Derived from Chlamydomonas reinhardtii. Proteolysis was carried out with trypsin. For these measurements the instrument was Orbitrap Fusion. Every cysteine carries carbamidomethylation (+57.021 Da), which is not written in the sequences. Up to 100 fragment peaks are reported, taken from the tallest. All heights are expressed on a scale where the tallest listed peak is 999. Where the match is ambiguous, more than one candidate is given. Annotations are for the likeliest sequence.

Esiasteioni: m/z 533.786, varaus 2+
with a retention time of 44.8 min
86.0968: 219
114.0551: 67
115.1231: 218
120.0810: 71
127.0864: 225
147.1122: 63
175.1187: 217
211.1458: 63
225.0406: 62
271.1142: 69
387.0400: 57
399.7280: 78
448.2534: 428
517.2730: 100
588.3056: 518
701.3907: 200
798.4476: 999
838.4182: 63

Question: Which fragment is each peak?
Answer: 175.1187 y1; 517.2730 y5; 588.3056 y6; 701.3907 y7; 798.4476 y8; 399.7280 y8++; 448.2534 y9++; 211.1458 internal PL; 86.0968 immonium L/I

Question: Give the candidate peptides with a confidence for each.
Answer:
- GGGPPLAAEAAR - firm

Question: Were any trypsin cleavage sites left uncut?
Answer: There are none.